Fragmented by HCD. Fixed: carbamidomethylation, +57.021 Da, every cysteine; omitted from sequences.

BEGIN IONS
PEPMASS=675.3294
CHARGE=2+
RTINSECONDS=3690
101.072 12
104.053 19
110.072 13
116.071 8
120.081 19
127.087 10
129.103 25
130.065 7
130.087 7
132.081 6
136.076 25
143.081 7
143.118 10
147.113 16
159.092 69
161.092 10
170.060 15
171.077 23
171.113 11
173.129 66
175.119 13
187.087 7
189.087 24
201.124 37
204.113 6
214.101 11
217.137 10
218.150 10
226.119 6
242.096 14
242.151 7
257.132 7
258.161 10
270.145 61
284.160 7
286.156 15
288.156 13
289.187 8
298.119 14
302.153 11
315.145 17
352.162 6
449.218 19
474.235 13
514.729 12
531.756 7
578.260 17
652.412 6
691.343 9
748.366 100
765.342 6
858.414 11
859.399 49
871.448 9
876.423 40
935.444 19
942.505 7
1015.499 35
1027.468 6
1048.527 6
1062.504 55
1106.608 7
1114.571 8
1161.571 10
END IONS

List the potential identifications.
STVWQGLECAAK - 0.99

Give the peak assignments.
- 147.113: y(1)
- 218.150: y(2)
- 289.187: y(3)
- 449.218: y(4)
- 578.260: y(5)
- 691.343: y(6)
- 748.366: y(7)
- 876.423: y(8)
- 1062.504: y(9)
- 531.756: y(9) 2+
- 1161.571: y(10)
- 189.087: b(2)
- 288.156: b(3)
- 474.235: b(4)
- 129.103: y(1)-H2O
- 130.087: y(1)-NH3
- 201.124: y(2)-NH3
- 858.414: y(8)-H2O
- 859.399: y(8)-NH3
- 171.077: b(2)-H2O
- 270.145: b(3)-H2O
- 161.092: a(2)
- 143.081: int AA
- 143.118: int GL-CO
- 171.113: int GL
- 258.161: int VW-CO
- 286.156: int VW
- 315.145: int WQ
- 101.072: immonium Q
- 159.092: immonium W